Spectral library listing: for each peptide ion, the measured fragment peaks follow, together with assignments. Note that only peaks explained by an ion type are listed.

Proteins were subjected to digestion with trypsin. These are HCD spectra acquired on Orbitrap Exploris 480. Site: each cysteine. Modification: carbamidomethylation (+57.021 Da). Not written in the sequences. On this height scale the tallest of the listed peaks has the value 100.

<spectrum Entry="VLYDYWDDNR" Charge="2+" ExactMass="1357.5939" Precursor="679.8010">
<mz_array>136.0756 175.1189 185.1646 213.1596 289.1618 519.2116 705.2943 868.3579 983.3847 1146.4470</mz_array>
<intensity_array>73 45 93 50 21 19 41 43 58 100</intensity_array>
<label>"immonium Y" "y1" "a2" "b2" "y2" "y4" "y5" "y6" "y7" "y8"</label>
</spectrum>
Estimated probability: 0.99

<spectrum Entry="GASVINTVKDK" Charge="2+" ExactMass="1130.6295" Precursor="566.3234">
<mz_array>101.0707 129.0658 129.1020 130.0862 147.1126 159.1124 187.1076 198.0867 216.0974 262.1389 287.1707 297.1551 315.1648 390.2355 502.2933 590.3495 704.3917 817.4762 1003.5717</mz_array>
<intensity_array>25 19 38 16 29 26 15 16 42 14 13 36 20 15 22 14 65 100 25</intensity_array>
<label>"a2" "b2" "y1-H2O" "y1-NH3" "y1" "internal-SV-CO" "internal-SV" "b3-H2O" "b3" "y2" "a4" "b4-H2O" "b4" "y3" "y9++" "y5" "y6" "y7" "y9"</label>
</spectrum>
Estimated probability: 0.99